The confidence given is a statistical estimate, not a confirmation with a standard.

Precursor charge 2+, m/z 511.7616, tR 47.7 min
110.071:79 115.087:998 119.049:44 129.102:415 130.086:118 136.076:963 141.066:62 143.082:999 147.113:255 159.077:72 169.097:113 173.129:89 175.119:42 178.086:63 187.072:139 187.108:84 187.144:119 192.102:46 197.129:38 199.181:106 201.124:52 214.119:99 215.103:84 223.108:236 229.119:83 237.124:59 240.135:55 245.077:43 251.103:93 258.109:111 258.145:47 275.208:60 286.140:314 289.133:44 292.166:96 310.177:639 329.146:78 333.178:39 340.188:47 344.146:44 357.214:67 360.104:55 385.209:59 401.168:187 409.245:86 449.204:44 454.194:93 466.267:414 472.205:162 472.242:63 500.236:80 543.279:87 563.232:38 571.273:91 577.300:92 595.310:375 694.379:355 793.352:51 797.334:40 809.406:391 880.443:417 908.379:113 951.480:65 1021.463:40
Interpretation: AAADVEGVYK
Chance of being right: 0.99
Not ruled out: nothing close
Backbone bonds with an ion: 9 of 9
Protein: Asp23/Gls24 family envelope stress response protein (HMPREF0397_1889, D5RFA4)
Residues: 30-39
Species: Fusobacterium nucleatum
Measured neutral mass: 1021.509 Da
Order taken from the database: none
Identified fragments: 115.09 is a2; 129.10 is y1-H2O; 130.09 is y1-NH3; 136.08 is Imm-Y; 143.08 is b2; 147.11 is y1; 159.08 is AD-CO internal; 187.07 is AD internal; 187.11 is DV-CO internal; 201.12 is VE-CO internal; 214.12 is b3; 215.10 is DV internal; 229.12 is VE internal; 258.11 is AAD internal; 286.14 is ADV internal; 292.17 is y2-H2O; 310.18 is y2; 329.15 is b4; 344.15 is DVE internal; 385.21 is VEGV internal; 401.17 is DVEG internal; 409.25 is y3; 449.20 is EGVY internal; 466.27 is y4; 577.30 is y5-H2O; 595.31 is y5; 694.38 is y6; 809.41 is y7; 880.44 is y8; 951.48 is y9

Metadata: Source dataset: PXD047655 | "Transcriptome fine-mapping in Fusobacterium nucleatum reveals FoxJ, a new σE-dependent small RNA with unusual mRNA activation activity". Organism of origin: Fusobacterium nucleatum subsp. nucleatum ATCC 23726. Experimental condition: strain: ATCC 23726; material: cells; genome: NZ_CP028109.1. Cleaved with trypsin. Which instrument and fragmentation? Orbitrap Fusion and HCD.